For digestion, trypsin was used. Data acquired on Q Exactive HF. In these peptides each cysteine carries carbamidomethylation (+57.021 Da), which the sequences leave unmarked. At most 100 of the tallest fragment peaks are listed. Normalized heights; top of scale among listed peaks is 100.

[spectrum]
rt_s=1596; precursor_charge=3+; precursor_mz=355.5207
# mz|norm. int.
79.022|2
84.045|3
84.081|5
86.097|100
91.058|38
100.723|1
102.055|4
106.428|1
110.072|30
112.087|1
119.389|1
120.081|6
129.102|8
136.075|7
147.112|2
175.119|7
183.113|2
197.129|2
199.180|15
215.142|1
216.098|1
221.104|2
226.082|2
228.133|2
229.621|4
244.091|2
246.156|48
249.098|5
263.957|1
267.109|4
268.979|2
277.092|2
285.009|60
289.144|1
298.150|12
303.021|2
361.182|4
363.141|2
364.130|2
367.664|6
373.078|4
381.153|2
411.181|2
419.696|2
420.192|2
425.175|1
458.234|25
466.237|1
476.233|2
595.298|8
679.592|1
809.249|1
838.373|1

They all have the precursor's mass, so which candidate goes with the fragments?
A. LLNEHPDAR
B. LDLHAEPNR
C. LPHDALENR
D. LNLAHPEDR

Chosen: A (LLNEHPDAR). Count the b and y ions that match: 10 for A, 2 for B, 2 for C and 3 for D.

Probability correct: 99%
Peaks accounted for: [(84.045, "Imm-E-H2O"), (86.097, "Imm-L/I"), (102.055, "Imm-E"), (110.072, "Imm-H"), (112.087, "Imm-R-NH3"), (175.119, "y1"), (199.180, "a2"), (216.098, "internal-NE-CO"), (226.082, "internal-NE-H2O"), (228.133, "internal-LN"), (229.621, "y4++"), (244.091, "internal-NE"), (246.156, "y2"), (249.098, "internal-EH-H2O"), (267.109, "internal-EH"), (289.144, "y5-H2O++"), (298.150, "y5++"), (361.182, "y3"), (363.141, "internal-NEH-H2O"), (381.153, "internal-NEH"), (411.181, "y7-NH3++"), (419.696, "y7++"), (458.234, "y4"), (476.233, "y8++"), (595.298, "y5"), (838.373, "y7")]